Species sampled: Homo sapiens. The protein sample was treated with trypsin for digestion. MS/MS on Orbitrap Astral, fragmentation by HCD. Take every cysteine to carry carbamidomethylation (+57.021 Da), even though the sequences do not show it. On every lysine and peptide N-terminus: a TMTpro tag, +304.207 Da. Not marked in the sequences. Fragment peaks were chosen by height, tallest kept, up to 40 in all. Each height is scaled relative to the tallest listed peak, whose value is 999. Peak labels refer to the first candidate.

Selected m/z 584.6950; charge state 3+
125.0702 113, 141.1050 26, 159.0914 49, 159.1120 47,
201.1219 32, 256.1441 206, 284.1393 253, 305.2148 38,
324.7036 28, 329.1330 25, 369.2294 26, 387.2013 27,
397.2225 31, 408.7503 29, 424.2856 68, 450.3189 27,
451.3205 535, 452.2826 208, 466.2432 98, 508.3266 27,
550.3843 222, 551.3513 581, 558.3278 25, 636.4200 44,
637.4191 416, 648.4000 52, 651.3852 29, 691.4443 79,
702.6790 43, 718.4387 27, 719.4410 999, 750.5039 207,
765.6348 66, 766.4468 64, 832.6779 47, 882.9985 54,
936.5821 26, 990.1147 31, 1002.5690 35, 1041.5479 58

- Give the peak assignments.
  451.3205 (y1 +K) | 550.3843 (y2 +V) | 637.4191 (y3 +S) | 750.5039 (y4 +L) | 936.5821 (y5 +W) | 452.2826 (b1 +F) | 551.3513 (b2 +V) | 648.4000 (b3 +P) | 719.4410 (b4 +A) | 1002.5690 (b6 +PW) | 424.2856 (a1) | 691.4443 (a4) | 201.1219 (LS internal) | 256.1441 (PW-CO internal) | 284.1393 (PW internal) | 387.2013 (WLS internal) | 397.2225 (PWL internal) | 159.0914 (imm(W)) | 305.2148 (tag ion)

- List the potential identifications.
  FVPAPWLSVK [confident]